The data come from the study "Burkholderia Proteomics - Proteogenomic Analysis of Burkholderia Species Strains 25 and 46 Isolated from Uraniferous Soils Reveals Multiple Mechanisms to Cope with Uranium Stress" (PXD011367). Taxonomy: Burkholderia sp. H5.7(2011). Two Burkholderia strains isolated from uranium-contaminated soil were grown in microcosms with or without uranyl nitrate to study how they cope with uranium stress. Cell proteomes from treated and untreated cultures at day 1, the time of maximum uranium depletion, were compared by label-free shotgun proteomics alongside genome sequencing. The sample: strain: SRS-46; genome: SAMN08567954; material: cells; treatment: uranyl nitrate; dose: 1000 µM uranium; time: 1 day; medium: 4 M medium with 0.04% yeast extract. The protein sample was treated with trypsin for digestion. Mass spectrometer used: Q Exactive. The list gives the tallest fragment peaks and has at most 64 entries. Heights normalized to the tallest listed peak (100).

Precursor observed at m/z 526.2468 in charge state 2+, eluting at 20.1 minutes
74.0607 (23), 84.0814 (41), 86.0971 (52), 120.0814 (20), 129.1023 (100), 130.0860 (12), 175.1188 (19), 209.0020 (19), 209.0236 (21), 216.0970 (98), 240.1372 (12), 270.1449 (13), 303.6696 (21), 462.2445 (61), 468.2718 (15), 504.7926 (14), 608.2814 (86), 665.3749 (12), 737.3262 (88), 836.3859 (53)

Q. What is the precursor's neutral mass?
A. 1050.479 Da, calculated as (m/z − 1.00728) × 2.

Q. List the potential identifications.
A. TNVEMSNTR
Certainty: 99%
Not ruled out: none

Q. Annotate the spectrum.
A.
- y1, 175.1188
- y5, 608.2814
- y6, 737.3262
- y7, 836.3859
- b2, 216.0970
- a1, 74.0607

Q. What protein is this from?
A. Peptide chain release factor 2 (prfB, A0AAE8T626, Burkholderia cepacia), residues 384 to 392 (shared; other genes: 2).

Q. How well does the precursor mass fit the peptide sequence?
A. The m/z calculates to 526.2455, so the error is +2.5 ppm.

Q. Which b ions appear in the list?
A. b2.